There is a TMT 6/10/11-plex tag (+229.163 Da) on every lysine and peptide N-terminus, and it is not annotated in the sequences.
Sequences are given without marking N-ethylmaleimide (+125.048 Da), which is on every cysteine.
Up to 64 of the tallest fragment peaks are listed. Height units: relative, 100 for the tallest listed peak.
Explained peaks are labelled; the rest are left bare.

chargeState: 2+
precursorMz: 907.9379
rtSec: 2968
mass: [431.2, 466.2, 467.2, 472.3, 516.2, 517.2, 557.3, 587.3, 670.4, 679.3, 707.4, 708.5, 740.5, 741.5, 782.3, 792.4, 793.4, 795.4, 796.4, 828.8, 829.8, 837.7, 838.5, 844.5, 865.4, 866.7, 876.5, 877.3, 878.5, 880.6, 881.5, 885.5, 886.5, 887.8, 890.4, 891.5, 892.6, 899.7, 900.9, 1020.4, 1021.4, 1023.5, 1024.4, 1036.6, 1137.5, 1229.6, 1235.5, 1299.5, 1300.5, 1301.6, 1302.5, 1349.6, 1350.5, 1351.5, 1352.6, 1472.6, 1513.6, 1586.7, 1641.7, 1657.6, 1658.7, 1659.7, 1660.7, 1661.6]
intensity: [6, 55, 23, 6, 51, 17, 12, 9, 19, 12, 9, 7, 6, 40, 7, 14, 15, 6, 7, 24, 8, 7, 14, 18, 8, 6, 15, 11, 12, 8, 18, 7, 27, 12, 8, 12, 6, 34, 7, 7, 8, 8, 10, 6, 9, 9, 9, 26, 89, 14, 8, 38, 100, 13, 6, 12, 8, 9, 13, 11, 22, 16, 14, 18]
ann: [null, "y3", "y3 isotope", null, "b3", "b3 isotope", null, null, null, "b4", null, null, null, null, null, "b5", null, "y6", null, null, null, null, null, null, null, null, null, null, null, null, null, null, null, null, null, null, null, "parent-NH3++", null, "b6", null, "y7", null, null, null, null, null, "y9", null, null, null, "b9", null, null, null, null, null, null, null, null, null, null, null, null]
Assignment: NGDYLCTLDYQR 0.99
Modifications: only the fixed ones | Molecular formula: C76[13C]4H120N19[15N]O26S | Calculated monoisotopic mass: 1813.8508 Da | Cleavages seen: 5 of 11 | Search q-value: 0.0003 | Observed mass: 1813.861 Da

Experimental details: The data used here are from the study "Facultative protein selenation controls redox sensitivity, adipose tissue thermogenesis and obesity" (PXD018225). The sample material stems from Mus musculus. The digesting enzyme was trypsin. Spectra were recorded on LTQ Orbitrap Velos using CID fragmentation. Fragments were measured at unit resolution, so match them within 0.5 m/z.